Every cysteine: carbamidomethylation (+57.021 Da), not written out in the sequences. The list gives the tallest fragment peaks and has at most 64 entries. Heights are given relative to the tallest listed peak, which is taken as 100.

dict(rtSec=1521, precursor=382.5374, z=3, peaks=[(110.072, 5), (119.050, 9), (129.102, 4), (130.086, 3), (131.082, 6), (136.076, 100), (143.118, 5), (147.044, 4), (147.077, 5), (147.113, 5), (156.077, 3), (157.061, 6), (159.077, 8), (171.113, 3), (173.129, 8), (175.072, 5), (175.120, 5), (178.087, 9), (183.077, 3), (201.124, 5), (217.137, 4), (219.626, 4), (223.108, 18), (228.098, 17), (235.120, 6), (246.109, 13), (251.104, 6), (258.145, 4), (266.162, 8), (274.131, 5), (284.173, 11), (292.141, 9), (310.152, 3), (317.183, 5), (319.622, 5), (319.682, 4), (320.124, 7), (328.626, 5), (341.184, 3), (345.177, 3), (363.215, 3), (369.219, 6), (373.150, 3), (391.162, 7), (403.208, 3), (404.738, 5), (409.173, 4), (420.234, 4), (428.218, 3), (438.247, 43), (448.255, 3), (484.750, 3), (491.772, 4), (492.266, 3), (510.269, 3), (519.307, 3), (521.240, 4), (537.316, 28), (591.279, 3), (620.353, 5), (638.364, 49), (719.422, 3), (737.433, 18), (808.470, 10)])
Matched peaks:
  110.072 Imm-H
  129.102 y1-H2O+
  130.086 y1-NH3+
  131.082 int(SA-CO)
  136.076 Imm-Y
  143.118 int(AV-CO)
  147.077 int(SS-CO)
  147.113 y1+
  157.061 int(SS-H2O)
  159.077 int(SA)
  171.113 int(AV)
  173.129 int(VT-CO)
  175.072 int(SS)
  201.124 int(VT)
  219.626 y4++
  223.108 a2+
  228.098 int(SSA-H2O)
  235.120 int(PH)
  246.109 int(SSA)
  251.104 b2+
  258.145 int(SAV)
  266.162 y2-H2O+
  284.173 y2+
  292.141 int(GPH)
  319.682 y6++
  320.124 b3-H2O+
  345.177 int(SSAV)
  363.215 y3-H2O+
  369.219 y7++
  391.162 b4-H2O+
  404.738 y8++
  409.173 b4+
  420.234 y4-H2O+
  438.247 y4+
  448.255 y9++
  491.772 y10++
  537.316 y5+
  591.279 b6-H2O+
  620.353 y6-H2O+
  638.364 y6+
  719.422 y7-H2O+
  737.433 y7+
  808.470 y8+
Likeliest peptide: YSSAVTVGPHK (99%)
PTMs: none
Formula: C51H80N14O16
Protein match: Docking protein 2 (DOK2, O60496)
Protein positions: 139-149
Precursor neutral mass: 1144.590 Da

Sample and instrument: Sample organism: Homo sapiens. The fragments were produced by HCD.